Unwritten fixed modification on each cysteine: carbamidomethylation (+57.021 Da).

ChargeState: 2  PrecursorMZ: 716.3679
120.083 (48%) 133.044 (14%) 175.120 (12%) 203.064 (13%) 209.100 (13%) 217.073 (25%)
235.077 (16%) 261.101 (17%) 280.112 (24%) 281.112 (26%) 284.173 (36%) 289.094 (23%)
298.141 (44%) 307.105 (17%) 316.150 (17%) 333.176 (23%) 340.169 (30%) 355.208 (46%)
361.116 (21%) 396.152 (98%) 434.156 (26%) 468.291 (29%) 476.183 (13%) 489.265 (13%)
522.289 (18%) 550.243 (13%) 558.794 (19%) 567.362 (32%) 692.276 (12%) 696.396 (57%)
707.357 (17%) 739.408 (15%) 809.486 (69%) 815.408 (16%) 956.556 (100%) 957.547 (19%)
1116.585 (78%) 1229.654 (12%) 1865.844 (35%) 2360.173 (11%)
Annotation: 284.173 y2; 355.208 y3; 468.291 y4; 567.362 y5; 696.396 y6; 809.486 y7; 956.556 y8; 1116.585 y9; 558.794 y9++; 1229.654 y10; 203.064 b2; 316.150 b3; 476.183 b4; 298.141 b3-H2O; 707.357 parent-H2O++; 120.083 immonium F; 133.044 immonium C(cam)
Candidates, best first:
- DSLCFIEVIAHK	0.99
Modified residues: only the fixed ones; Molecular formula: C64H102N16O19S; Theoretical neutral mass: 1430.7228 Da; Precursor mass error: -1.1 ppm; Cleavages seen: 9 of 11; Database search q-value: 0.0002; Observed mass: 1430.721 Da; Residues whose order the peaks leave open: D1-S2, H11-K12

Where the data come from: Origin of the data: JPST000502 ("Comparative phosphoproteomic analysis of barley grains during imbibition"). Sample conditions: organism: Hordeum vulgare; strain: Golden Promise; material: embryo; extract: phosphopeptide enrichment (HAMMOC, titania). The enzyme used for digestion was trypsin. Analysis was carried out on TripleTOF 5600.